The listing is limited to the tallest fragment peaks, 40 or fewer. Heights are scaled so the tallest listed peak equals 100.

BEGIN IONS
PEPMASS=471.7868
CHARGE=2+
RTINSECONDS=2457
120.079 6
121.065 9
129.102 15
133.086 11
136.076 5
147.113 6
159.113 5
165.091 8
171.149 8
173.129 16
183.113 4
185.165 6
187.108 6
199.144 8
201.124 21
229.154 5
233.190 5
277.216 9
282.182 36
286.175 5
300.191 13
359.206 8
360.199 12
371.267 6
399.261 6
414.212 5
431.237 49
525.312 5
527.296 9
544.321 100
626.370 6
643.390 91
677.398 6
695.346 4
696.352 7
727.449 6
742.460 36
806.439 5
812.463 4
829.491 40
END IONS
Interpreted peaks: y3 +ARN at 360.199, y4 +A at 431.237, y5 +I at 544.321, y6 +V at 643.390, y7 +V at 742.460, y8 +S at 829.491, b2 +LS at 201.124, b3 +V at 300.191, b4 +V at 399.261, y4-NH3 at 414.212, y5-NH3 at 527.296, y8-NH3 at 812.463, b2-H2O at 183.113, b3-H2O at 282.182, a2 at 173.129, a4 at 371.267, int(SV-CO) at 159.113, int(VV-CO) at 171.149, int(SV) at 187.108, int(VV) at 199.144, int(SVV) at 286.175
First choice: LSVVIAARN [confident, 99%]
Modified residues: none
Backbone bonds with an ion: 6 of 8

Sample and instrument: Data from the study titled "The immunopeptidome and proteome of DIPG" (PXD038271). Sample: Homo sapiens. Recorded for this sample: strain: SU-DIPG35; material: cultured cells; health: diffuse intrinsic pontine glioma; medium: tumor stem medium; extract: HLA-A2 peptide pull-down (BB7.2); method: Q Exactive Plus, nanoLC-MS/MS DDA. The spectra come from peptides that were not subjected to protease digestion.